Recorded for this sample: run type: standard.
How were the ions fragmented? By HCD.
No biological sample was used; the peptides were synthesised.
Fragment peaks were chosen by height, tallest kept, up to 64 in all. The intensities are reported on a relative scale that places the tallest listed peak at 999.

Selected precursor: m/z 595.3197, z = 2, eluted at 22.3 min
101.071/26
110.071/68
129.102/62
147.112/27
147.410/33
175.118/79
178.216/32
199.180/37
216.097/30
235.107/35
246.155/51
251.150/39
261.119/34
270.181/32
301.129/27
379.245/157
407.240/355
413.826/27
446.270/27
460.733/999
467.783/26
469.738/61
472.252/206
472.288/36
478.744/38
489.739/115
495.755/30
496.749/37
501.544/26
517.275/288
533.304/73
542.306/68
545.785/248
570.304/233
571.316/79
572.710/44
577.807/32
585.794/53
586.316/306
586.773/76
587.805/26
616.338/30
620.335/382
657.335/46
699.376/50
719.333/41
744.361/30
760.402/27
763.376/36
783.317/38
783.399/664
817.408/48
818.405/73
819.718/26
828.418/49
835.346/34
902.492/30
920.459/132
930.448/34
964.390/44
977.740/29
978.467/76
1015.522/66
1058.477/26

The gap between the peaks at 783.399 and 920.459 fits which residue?
The step is 137.060; histidine (H) has residue mass 137.059 and matches it.

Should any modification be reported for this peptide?
No reportable modification.

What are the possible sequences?
VGLHYSSTVAR (99%)

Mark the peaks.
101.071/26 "unknown"
110.071/68 "immonium H"
129.102/62 "a2"
147.112/27 "unknown"
147.410/33 "unknown"
175.118/79 "y1"
178.216/32 "unknown"
199.180/37 "unknown"
216.097/30 "unknown"
235.107/35 "unknown"
246.155/51 "y2"
251.150/39 "internal LH"
261.119/34 "unknown"
270.181/32 "b3"
301.129/27 "internal HY"
379.245/157 "a4"
407.240/355 "b4"
413.826/27 "unknown"
446.270/27 "y4"
460.733/999 "y8(2+)"
467.783/26 "unknown"
469.738/61 "unknown"
472.252/206 "unknown"
472.288/36 "unknown"
478.744/38 "unknown"
489.739/115 "unknown"
495.755/30 "unknown"
496.749/37 "unknown"
501.544/26 "unknown"
517.275/288 "y9(2+)"
533.304/73 "y5"
542.306/68 "a5"
545.785/248 "y10(2+)"
570.304/233 "b5"
571.316/79 "unknown"
572.710/44 "unknown"
577.807/32 "unknown"
585.794/53 "unknown"
586.316/306 "prec-18(2+)"
586.773/76 "unknown"
587.805/26 "unknown"
616.338/30 "unknown"
620.335/382 "y6"
657.335/46 "b6"
699.376/50 "unknown"
719.333/41 "unknown"
744.361/30 "b7"
760.402/27 "unknown"
763.376/36 "unknown"
783.317/38 "unknown"
783.399/664 "y7"
817.408/48 "unknown"
818.405/73 "unknown"
819.718/26 "unknown"
828.418/49 "unknown"
835.346/34 "unknown"
902.492/30 "unknown"
920.459/132 "y8"
930.448/34 "unknown"
964.390/44 "unknown"
977.740/29 "unknown"
978.467/76 "unknown"
1015.522/66 "b10"
1058.477/26 "unknown"

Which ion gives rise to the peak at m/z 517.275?
m/z 517.275 corresponds to y9(2+), i.e. the last 9 residues (LHYSSTVAR), charge 2+.